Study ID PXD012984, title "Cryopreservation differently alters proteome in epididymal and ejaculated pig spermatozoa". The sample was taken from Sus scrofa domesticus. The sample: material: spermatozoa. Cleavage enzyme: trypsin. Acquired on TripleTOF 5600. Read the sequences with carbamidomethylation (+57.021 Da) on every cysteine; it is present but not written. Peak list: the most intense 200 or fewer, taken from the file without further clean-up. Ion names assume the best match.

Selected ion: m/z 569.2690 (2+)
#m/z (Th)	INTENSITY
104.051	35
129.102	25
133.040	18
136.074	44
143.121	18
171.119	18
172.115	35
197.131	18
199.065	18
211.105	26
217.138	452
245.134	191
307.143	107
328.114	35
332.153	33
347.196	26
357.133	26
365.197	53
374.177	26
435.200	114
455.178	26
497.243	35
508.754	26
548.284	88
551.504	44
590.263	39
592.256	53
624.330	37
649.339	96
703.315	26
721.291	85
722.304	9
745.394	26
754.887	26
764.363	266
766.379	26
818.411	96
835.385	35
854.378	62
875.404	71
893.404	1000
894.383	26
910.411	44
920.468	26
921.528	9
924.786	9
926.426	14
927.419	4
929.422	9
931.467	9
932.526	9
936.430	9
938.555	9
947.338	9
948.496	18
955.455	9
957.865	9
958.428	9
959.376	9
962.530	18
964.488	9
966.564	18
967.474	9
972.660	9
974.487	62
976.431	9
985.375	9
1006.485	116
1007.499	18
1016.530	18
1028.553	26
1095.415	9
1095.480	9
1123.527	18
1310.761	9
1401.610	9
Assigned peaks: y2 +CK (307.143); y4 +GA (435.200); y5 +L (548.284); y6 +T (649.339); y7 +D (764.363); y8 +E (893.404); y9 +I (1006.485); b2 +MI (245.134); b3 +E (374.177); y1-H2O (129.102); y8-H2O (875.404); a2 (217.138); immonium M (104.051)
ID: MIEDTLGACK
Confidence: 0.99
Monoisotopic mass: 1136.5206 Da
Matched intensity: 63%
Cleavages seen: 7 of 9
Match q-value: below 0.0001
Observed mass: 1136.523 Da